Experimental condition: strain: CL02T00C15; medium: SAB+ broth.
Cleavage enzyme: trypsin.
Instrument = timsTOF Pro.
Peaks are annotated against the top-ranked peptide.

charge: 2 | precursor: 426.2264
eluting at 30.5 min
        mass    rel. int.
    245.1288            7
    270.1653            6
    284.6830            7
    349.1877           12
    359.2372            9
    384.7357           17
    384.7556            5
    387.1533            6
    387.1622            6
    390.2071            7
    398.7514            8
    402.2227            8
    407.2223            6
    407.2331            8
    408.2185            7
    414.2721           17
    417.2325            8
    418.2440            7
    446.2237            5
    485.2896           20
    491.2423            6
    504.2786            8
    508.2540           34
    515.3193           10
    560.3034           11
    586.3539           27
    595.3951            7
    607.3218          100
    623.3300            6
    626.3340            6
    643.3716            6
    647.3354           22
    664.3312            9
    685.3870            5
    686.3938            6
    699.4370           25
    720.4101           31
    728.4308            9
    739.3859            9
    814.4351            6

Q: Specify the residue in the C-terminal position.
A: Arginine (R).

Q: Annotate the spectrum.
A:
y4: 508.2540
y5: 607.3218
y6: 720.4101
b2: 245.1288

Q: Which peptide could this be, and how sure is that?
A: {"MLVDAFR": "probable"}

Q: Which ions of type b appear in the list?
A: b2.

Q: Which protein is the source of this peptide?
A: Uncharacterized protein (GKD17_09095, A0A858XLK4), residues 1 to 7.